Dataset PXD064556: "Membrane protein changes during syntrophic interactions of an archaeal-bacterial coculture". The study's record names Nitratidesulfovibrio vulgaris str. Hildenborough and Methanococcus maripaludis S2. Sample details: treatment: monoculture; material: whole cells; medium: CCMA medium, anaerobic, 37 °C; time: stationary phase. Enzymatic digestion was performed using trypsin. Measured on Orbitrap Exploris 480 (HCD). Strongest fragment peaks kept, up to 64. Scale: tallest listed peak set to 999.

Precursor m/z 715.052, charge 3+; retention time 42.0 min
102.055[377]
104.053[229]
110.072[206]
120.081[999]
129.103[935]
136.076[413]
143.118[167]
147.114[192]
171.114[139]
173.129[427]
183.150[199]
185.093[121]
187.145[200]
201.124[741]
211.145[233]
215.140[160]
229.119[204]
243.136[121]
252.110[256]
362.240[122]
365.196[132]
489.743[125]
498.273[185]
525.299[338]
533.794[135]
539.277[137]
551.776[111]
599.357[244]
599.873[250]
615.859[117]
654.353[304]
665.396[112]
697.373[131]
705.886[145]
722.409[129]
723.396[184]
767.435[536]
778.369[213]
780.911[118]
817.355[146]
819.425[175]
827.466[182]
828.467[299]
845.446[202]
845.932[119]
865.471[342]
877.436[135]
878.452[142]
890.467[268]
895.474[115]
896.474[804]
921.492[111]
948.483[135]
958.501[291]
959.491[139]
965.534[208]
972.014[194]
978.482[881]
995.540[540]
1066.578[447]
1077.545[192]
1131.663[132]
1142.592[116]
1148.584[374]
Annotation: {"147.114": "y1 +K", "362.240": "y3 +SK", "525.299": "y4 +Y", "654.353": "y5 +E", "767.435": "y6 +L", "896.474": "y7 +E", "995.540": "y8 +V", "498.273": "y8++", "1066.578": "y9 +A", "533.794": "y9++", "890.467": "y15++", "972.014": "y16++ +Y", "201.124": "b2 +SL", "978.482": "b8", "489.743": "b8++", "1077.545": "b9 +V", "539.277": "b9++", "1148.584": "b10 +A", "129.103": "y1-H2O", "878.452": "y7-H2O", "845.446": "b7-H2O", "173.129": "a2", "143.118": "VA-CO internal", "171.114": "VA internal", "215.140": "EL-CO internal", "229.119": "VE internal", "243.136": "EL internal", "102.055": "Imm-E", "136.076": "Imm-Y"}
Best match: SLYKELEDVAVELEYSKK [90%]
Modifications: none | Elemental formula: C97H155N21O33 | Share of listed intensity explained: 58% | Backbone bonds with an ion: 11 of 17 | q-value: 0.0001 | From protein: Chromosome partition protein Smc (smc1, Q6LXF4) | Observed mass: 2142.134 Da | Stretches of unproven order: S1-L2, K4-D8, S16-K17